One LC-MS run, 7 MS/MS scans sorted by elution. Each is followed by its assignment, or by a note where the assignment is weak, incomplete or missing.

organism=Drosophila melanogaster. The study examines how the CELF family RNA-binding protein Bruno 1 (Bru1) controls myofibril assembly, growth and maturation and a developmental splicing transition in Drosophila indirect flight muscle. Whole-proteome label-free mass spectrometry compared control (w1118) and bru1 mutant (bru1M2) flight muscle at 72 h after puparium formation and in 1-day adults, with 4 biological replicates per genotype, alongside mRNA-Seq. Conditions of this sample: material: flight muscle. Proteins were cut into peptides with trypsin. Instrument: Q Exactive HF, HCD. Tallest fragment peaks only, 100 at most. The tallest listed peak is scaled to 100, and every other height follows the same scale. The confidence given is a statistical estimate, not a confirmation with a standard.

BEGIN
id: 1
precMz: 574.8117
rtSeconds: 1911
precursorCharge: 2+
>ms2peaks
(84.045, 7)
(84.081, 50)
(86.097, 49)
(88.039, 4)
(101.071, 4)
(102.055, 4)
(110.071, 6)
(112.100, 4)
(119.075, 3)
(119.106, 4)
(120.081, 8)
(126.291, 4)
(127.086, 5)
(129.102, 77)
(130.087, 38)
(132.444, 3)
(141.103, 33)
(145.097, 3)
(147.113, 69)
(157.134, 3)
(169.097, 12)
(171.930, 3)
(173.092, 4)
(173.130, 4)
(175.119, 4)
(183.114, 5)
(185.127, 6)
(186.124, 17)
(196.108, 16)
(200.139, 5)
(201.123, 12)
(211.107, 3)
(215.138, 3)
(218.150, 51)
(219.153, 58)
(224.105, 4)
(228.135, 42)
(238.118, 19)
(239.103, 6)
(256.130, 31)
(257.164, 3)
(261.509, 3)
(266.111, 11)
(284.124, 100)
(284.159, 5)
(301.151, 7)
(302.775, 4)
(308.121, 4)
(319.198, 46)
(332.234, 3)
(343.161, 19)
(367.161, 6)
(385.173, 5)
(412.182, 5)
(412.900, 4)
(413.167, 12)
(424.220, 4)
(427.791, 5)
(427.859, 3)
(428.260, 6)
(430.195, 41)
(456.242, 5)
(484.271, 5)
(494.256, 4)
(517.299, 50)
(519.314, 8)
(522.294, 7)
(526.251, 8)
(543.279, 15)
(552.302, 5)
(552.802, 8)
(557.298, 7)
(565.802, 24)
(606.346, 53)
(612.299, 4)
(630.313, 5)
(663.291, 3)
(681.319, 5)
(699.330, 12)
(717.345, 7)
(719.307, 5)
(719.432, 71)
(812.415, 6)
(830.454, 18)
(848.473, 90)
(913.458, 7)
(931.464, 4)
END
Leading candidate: DK(cam)ELSSITAK (leaning, 75%)
Measured neutral mass: 1147.609 Da
Peak annotations: 284.124 -> b2-NH3, 848.473 -> y8, 129.102 -> y1-H2O, 719.432 -> y7, 147.113 -> y1, 606.346 -> y6, 218.150 -> y2, 517.299 -> y9++, 84.081 -> immonium K-NH3, 86.097 -> immonium L/I, 319.198 -> y3, 430.195 -> b3, 130.087 -> y1-NH3, 565.802 -> parent-H2O++, 543.279 -> b4, 201.123 -> y2-NH3, 699.330 -> b6-H2O, 413.167 -> b3-NH3, 526.251 -> b4-NH3, 519.314 -> y5, 84.045 -> immonium E-H2O, 301.151 -> b2, 717.345 -> b6, 913.458 -> b8-H2O, 812.415 -> b7-H2O, 200.139 -> y2-H2O, 630.313 -> b5, 412.182 -> b3-H2O, 102.055 -> immonium E, 88.039 -> a1, 612.299 -> b5-H2O, 173.092 -> internal-TA, 215.138 -> internal-IT, 145.097 -> internal-TA-CO

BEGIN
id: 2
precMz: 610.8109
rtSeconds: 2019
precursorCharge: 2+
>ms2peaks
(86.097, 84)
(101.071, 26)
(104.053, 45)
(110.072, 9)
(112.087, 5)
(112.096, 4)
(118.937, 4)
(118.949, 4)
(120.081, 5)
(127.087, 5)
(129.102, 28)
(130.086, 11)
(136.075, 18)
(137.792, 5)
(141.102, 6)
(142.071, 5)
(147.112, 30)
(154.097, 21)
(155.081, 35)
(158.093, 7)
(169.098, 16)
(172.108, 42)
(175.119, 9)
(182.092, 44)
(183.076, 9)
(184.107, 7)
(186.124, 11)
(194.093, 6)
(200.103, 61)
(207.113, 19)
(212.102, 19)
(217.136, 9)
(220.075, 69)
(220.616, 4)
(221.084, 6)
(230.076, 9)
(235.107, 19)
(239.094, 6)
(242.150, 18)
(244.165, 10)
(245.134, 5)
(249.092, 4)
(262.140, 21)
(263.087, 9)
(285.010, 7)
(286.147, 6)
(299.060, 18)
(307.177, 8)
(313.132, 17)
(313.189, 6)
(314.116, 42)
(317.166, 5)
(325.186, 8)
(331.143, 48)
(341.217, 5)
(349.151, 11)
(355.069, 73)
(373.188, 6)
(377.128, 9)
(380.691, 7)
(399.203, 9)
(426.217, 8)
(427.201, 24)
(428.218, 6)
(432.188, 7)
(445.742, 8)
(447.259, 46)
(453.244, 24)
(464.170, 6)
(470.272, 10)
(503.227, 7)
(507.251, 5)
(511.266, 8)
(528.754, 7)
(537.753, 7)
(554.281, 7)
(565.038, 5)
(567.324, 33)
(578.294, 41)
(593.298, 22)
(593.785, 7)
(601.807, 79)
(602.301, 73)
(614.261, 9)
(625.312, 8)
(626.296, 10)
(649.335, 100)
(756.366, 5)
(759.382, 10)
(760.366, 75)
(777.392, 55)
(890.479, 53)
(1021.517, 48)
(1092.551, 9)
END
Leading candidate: QAMLQAMK(cam)DK (leaning, 75%)
Measured neutral mass: 1219.607 Da
Peak annotations: 649.335 -> y5, 86.097 -> immonium L/I, 601.807 -> parent-H2O++, 760.366 -> y6-NH3, 602.301 -> parent-NH3++, 200.103 -> b2, 777.392 -> y6, 890.479 -> y7, 1021.517 -> y8, 331.143 -> b3, 447.259 -> y3, 104.053 -> immonium M, 182.092 -> b2-H2O, 314.116 -> b3-NH3, 172.108 -> a2, 578.294 -> y4, 147.112 -> y1, 129.102 -> y1-H2O, 101.071 -> a1, 427.201 -> b4-NH3, 262.140 -> y2, 242.150 -> internal-LQ, 313.132 -> b3-H2O, 130.086 -> y1-NH3, 626.296 -> b6-NH3, 759.382 -> y6-H2O, 183.076 -> b2-NH3, 1092.551 -> y9, 445.742 -> y7++, 426.217 -> b4-H2O, 625.312 -> b6-H2O, 511.266 -> y8++, 503.227 -> internal-AMK(cam)D, 537.753 -> b9++, 380.691 -> y6-NH3++, 528.754 -> b9-H2O++, 554.281 -> b5-H2O, 432.188 -> internal-MK(cam)D, 313.189 -> internal-LQA, 373.188 -> internal-MLQ, 317.166 -> internal-MK(cam)

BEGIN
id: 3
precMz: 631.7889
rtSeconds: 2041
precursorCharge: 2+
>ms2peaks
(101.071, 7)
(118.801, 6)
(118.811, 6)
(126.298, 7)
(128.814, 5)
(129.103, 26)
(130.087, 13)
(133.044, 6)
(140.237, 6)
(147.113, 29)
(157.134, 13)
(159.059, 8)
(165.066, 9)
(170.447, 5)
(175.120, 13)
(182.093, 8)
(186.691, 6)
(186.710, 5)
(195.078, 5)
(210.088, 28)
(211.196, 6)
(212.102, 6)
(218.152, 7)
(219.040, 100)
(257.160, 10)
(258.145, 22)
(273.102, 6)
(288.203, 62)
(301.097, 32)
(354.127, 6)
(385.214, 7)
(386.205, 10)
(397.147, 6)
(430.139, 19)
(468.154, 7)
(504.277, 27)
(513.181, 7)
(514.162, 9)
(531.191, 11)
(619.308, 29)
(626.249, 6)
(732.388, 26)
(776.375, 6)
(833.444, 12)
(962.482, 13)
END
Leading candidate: (+26)-C(cam)NETLDTQQK (fairly confident, 90%)
Mods: an acetaldehyde adduct on the N-terminus and carbamidomethylation on C1 | Theoretical neutral mass: 1261.5609 Da | Precursor mass error: +1.9 ppm | Measured neutral mass: 1261.563 Da | Stretches of unproven order: C1-N2, T7-Q9
Peak annotations: 301.097 -> b2, 147.113 -> y1, 619.308 -> y5, 504.277 -> y4, 129.103 -> y1-H2O, 732.388 -> y6, 258.145 -> y2-NH3, 430.139 -> b3, 130.087 -> y1-NH3, 962.482 -> y8, 833.444 -> y7, 531.191 -> b4, 257.160 -> y2-H2O, 386.205 -> y3-NH3, 514.162 -> b4-NH3, 159.059 -> a1, 513.181 -> b4-H2O, 101.071 -> immonium Q, 273.102 -> a2, 133.044 -> immonium C(cam)

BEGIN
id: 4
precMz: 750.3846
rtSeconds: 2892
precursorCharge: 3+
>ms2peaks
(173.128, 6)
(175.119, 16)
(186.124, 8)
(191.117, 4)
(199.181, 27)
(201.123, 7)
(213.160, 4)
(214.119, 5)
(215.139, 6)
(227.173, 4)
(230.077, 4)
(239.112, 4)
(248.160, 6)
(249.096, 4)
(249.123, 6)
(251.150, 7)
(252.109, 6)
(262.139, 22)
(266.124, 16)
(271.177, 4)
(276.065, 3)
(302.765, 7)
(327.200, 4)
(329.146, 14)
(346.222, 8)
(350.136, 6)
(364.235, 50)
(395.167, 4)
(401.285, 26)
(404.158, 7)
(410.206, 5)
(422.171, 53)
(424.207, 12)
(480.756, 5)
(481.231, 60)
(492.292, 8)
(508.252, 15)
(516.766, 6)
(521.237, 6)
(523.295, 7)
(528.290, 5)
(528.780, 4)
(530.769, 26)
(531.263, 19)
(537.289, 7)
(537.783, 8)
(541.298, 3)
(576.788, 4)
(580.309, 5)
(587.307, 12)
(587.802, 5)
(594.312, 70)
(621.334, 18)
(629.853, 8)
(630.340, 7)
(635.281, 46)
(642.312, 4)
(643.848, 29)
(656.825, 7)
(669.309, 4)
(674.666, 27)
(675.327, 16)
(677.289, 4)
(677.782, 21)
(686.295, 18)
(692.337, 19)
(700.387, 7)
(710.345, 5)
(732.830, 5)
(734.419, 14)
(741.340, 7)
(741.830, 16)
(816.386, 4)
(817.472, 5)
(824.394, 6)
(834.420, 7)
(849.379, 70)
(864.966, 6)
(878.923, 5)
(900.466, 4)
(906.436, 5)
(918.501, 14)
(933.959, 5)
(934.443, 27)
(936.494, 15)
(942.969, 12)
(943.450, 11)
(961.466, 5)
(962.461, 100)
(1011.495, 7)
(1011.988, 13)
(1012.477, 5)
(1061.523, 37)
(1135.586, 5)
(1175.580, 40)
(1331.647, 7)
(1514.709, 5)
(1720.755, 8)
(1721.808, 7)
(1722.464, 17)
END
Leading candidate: LLHQEITTHNVLVDNVC(cam)DK as its M+1 isotope (confident, 99%)
Mods: carbamidomethylation on C17 | Theoretical neutral mass: 2247.1318 Da | Source protein: Muscle-specific protein 300 kDa (Msp300, M9MRD1) | Measured neutral mass: 2248.132 Da (M+1 peak) | Stretches of unproven order: V13-D14, D18-K19
Peak annotations: 962.461 -> y8, 849.379 -> y7, 594.312 -> b10++, 422.171 -> y3, 364.235 -> b3, 635.281 -> y5, 1175.580 -> y10, 1061.523 -> y9, 643.848 -> b11++, 934.443 -> y16-NH3++, 674.666 -> y17+++, 199.181 -> a2, 262.139 -> y2, 531.263 -> y9++, 621.334 -> b5, 266.124 -> internal-HQ, 508.252 -> internal-LHQE, 918.501 -> b8-H2O, 734.419 -> b6, 329.146 -> internal-VDN, 1011.988 -> y17++ isotope, 942.969 -> y16++, 346.222 -> b3-H2O, 492.292 -> b4, 186.124 -> internal-NV-CO, 537.289 -> b9++, 700.387 -> b12++, 656.825 -> y11++, 1011.495 -> y17++, 251.150 -> internal-LH, 404.158 -> y3-H2O, 521.237 -> y4, 215.139 -> internal-IT, 252.109 -> internal-HN, 1514.709 -> y13, 528.290 -> b9-H2O++, 214.119 -> internal-NV, 878.923 -> y15++, 817.472 -> b7-H2O, 933.959 -> y16-H2O++, 327.200 -> internal-NVL, 395.167 -> internal-HQE, 528.780 -> b9-NH3++, 227.173 -> b2, 239.112 -> internal-TH, 213.160 -> internal-VL, 230.077 -> internal-DN, 276.065 -> internal-C(cam)D

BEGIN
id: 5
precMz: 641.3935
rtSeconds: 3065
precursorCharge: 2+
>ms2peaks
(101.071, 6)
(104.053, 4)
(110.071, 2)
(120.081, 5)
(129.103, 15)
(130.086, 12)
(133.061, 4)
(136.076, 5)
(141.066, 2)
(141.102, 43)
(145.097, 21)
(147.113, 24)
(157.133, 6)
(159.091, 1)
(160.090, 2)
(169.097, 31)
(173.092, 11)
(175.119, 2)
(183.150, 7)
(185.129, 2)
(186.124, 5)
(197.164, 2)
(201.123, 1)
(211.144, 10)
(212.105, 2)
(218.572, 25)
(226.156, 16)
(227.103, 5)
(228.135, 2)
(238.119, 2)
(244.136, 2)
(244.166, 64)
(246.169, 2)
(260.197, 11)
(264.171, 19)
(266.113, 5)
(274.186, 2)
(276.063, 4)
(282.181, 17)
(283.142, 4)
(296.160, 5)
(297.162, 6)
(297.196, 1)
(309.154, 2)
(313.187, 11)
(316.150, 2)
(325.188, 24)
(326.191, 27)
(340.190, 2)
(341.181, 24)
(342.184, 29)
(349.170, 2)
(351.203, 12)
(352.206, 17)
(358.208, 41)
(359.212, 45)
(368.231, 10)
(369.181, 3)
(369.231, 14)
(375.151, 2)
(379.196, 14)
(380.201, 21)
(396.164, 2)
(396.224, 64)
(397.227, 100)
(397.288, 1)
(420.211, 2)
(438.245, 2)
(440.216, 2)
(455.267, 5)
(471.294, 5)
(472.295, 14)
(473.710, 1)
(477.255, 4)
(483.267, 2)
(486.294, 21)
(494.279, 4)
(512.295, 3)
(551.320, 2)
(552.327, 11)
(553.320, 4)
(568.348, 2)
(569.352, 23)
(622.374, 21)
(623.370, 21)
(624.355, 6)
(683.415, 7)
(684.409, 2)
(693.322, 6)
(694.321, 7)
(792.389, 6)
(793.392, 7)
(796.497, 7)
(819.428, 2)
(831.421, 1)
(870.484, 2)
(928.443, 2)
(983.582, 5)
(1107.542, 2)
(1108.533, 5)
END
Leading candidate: K(cam)LLEAAIPELK (tentative, 40%)
Measured neutral mass: 1280.772 Da
Peak annotations: 147.113 -> y1, 486.294 -> y4, 282.181 -> b2-NH3, 129.103 -> y1-H2O, 130.086 -> y1-NH3, 260.197 -> y2, 683.415 -> b6, 796.497 -> b7, 983.582 -> y9, 568.348 -> b10++

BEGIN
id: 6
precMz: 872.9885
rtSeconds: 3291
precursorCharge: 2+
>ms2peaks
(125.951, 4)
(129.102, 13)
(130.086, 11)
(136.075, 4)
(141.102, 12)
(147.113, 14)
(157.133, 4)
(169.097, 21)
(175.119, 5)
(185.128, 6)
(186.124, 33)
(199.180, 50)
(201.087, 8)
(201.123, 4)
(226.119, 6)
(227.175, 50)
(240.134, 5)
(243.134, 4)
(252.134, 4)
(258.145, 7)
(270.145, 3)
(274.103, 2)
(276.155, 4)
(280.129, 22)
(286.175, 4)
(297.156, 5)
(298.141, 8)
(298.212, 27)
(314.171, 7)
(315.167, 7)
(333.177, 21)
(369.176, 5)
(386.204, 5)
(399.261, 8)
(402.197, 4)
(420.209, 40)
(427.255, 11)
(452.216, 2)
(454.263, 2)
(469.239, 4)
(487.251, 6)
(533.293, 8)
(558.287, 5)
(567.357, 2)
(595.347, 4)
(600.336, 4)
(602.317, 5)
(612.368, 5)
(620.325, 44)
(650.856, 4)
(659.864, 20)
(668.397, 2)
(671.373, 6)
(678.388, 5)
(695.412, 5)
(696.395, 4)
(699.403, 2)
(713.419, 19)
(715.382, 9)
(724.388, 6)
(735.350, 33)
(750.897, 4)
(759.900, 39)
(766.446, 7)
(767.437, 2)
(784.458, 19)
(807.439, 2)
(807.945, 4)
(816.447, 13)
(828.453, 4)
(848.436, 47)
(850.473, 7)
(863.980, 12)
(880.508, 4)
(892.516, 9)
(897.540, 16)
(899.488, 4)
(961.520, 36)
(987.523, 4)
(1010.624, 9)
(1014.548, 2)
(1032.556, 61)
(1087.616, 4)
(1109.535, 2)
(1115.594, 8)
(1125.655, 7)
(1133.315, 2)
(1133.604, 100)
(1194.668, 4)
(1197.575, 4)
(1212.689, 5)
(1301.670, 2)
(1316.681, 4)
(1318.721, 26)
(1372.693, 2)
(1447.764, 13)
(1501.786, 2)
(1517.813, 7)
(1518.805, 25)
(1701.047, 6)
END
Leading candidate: LLAEK(cam)TALLDSLSGEK (fairly confident, 90%)
Mods: carbamidomethylation on K5 | Theoretical neutral mass: 1743.9618 Da | Precursor mass error: +0.4 ppm | Measured neutral mass: 1743.962 Da | Stretches of unproven order: none
Peak annotations: 1133.604 -> y11, 1032.556 -> y10, 199.180 -> a2, 227.175 -> b2, 848.436 -> y8, 620.325 -> y6, 420.209 -> y4, 759.900 -> y14++, 961.520 -> y9, 735.350 -> y7, 298.212 -> b3, 1318.721 -> y12, 1518.805 -> y14, 333.177 -> y3, 659.864 -> y12++, 784.458 -> b7, 713.419 -> b6, 897.540 -> b8, 147.113 -> y1, 1447.764 -> y13, 129.102 -> y1-H2O, 816.447 -> y15++, 863.980 -> parent-H2O++, 427.255 -> b4, 130.086 -> y1-NH3, 1010.624 -> b9, 715.382 -> y13-H2O++, 1115.594 -> y11-H2O, 201.087 -> internal-AE, 399.261 -> a4, 533.293 -> y5, 315.167 -> y3-H2O, 1125.655 -> b10, 766.446 -> b7-H2O, 314.171 -> internal-LAE, 258.145 -> y2-H2O, 487.251 -> internal-AEK(cam)T, 724.388 -> y13++, 185.128 -> internal-LA, 612.368 -> b5, 695.412 -> b6-H2O, 602.317 -> y6-H2O, 1212.689 -> b11, 386.204 -> internal-AEK(cam), 750.897 -> y14-H2O++, 595.347 -> b5-NH3, 696.395 -> b6-NH3, 807.945 -> y15-H2O++ isotope, 880.508 -> b8-NH3, 286.175 -> internal-TAL, 201.123 -> internal-SL, 157.133 -> internal-LA-CO, 1194.668 -> b11-H2O, 276.155 -> y2, 650.856 -> y12-H2O++, 402.197 -> y4-H2O, 807.439 -> y15-H2O++, 274.103 -> internal-SGE, 1014.548 -> y10-H2O, 1501.786 -> y14-NH3

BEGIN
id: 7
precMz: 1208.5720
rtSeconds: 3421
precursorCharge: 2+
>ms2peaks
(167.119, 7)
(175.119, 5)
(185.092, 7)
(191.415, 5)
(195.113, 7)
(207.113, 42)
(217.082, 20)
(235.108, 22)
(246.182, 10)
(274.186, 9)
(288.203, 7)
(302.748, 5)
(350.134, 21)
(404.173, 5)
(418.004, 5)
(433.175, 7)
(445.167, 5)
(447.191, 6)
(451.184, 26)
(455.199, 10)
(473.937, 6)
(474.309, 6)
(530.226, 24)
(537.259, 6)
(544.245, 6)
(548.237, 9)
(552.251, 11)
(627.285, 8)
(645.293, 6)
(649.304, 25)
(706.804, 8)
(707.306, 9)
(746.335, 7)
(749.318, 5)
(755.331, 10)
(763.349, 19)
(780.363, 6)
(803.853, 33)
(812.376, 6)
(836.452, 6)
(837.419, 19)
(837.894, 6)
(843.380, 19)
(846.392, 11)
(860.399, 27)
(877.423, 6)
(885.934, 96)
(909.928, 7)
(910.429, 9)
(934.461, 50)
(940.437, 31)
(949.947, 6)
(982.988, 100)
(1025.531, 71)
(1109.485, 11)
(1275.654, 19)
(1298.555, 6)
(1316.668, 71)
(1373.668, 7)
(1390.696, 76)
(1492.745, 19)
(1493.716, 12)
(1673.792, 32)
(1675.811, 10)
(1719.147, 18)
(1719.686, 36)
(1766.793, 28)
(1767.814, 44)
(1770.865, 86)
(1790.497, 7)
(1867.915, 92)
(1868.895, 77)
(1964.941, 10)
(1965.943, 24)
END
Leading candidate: SFDTPPPPMEPGHPYYENIVK as its M+1 isotope (fairly confident, 90%)
Mods: none | Theoretical neutral mass: 2414.1253 Da | Measured neutral mass: 2415.129 Da (M+1 peak) | Stretches of unproven order: S1-F2, P8-E10, P11-H13, P14-I19, V20-K21
Peak annotations: 982.988 -> y17++, 885.934 -> y15++, 1867.915 -> y16, 1770.865 -> y15, 1316.668 -> y11, 1025.531 -> y8, 934.461 -> y16++, 207.113 -> a2, 1673.792 -> y14, 451.184 -> b4, 649.304 -> internal-PPPPME, 530.226 -> b5-H2O, 1965.943 -> y17 isotope, 235.108 -> b2, 350.134 -> b3, 217.082 -> internal-DT, 837.419 -> y14++, 552.251 -> internal-PPPME, 1964.941 -> y17, 246.182 -> y2, 455.199 -> internal-PPME, 548.237 -> b5, 627.285 -> b6-H2O, 167.119 -> internal-PP-CO, 433.175 -> b4-H2O, 195.113 -> internal-PP, 877.423 -> y15-NH3++, 780.363 -> y13-NH3++, 645.293 -> b6